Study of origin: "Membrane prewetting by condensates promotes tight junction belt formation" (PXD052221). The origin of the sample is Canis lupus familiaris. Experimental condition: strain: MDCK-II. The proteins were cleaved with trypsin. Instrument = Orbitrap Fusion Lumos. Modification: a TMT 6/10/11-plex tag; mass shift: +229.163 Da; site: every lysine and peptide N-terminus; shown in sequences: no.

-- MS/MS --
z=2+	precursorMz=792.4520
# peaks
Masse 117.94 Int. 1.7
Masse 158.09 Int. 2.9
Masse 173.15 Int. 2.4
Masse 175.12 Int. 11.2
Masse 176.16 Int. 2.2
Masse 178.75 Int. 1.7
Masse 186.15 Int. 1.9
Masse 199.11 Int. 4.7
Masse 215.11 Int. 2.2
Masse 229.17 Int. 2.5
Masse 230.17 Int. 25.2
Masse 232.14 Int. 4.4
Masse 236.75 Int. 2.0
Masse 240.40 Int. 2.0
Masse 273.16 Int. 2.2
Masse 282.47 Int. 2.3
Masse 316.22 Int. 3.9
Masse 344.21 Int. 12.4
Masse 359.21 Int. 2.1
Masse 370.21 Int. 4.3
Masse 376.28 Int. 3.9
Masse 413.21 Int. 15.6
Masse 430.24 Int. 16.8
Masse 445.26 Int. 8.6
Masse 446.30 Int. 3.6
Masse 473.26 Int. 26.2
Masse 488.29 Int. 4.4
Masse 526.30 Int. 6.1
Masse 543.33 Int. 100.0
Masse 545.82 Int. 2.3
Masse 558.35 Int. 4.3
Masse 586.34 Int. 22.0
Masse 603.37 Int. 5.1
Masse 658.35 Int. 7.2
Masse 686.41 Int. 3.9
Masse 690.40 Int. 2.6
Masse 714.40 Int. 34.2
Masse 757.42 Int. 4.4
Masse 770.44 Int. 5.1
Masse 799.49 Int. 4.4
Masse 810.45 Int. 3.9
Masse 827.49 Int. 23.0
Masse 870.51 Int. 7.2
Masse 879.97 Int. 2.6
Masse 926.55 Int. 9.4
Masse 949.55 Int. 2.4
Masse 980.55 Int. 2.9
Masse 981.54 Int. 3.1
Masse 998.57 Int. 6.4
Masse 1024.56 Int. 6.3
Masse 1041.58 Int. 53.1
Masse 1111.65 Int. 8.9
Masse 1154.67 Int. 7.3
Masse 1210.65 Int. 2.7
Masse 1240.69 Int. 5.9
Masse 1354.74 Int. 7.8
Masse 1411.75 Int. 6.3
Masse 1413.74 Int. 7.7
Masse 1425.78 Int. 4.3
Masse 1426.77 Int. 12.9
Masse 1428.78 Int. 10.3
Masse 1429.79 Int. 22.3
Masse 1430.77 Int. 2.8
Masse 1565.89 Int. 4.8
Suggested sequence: NELQLVDLPTGR (99%)
Chemical formula: C66[13C]4H119N18[15N]O22 | Calculated monoisotopic mass: 1582.8882 Da | Share of listed intensity explained: 77% | Bond coverage: 10 of 11 | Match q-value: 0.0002 | Protein's organism: Canis lupus | Observed mass: 1582.889 Da | Order taken from the database: P9-T10
Explained peaks:
- 175.12: y1
- 232.14: y2
- 430.24: y4
- 543.33: y5
- 658.35: y6
- 757.42: y7
- 870.51: y8
- 998.57: y9
- 1111.65: y10
- 1240.69: y11
- 344.21: b1
- 473.26: b2
- 586.34: b3
- 714.40: b4
- 827.49: b5
- 926.55: b6
- 1041.58: b7
- 1154.67: b8
- 158.09: y1-NH3
- 215.11: y2-NH3
- 413.21: y4-NH3
- 526.30: y5-NH3
- 370.21: y7-H2O++
- 980.55: y9-H2O
- 981.54: y9-NH3
- 810.45: b5-NH3
- 1024.56: b7-NH3
- 316.22: a1
- 445.26: a2
- 558.35: a3
- 686.41: a4
- 799.49: a5
- 199.11: int PT
- 230.17: cleaved tag